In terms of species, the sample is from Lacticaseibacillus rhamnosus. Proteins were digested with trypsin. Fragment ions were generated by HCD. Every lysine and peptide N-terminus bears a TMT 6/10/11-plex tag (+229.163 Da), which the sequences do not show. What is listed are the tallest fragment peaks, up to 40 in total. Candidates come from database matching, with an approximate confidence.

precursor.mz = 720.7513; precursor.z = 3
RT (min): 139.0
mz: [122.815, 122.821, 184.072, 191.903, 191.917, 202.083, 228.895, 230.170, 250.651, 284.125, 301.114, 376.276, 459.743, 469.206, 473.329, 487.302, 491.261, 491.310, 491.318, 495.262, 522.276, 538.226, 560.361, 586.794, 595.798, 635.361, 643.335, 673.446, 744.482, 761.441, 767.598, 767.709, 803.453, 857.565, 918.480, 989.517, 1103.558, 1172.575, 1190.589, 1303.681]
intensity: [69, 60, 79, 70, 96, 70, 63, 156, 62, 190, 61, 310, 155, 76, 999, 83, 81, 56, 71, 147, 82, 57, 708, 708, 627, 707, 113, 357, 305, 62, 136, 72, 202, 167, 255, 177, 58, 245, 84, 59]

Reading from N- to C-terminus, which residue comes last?
Lysine, written K.

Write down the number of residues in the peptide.
The peptide is 16 residues long.

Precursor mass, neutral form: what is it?
2159.232 Da, where the mass equals 3 times (m/z − 1.00728).

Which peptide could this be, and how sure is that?
EYLPADANSLLAISPK
Probability correct: 0.99

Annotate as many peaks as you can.
int. NS-18 184.072
int. NS 202.083
cleaved tag 230.170
int. PAD 284.125
int. DAN 301.114
y1 376.276
int. PADAN 469.206
y2 473.329
b2 522.276
y3 560.361
b3 635.361
y4 673.446
y5 744.482
b5 803.453
y6 857.565
b6 918.480
b7 989.517
b8 1103.558
b9-18 1172.575
b9 1190.589
b10 1303.681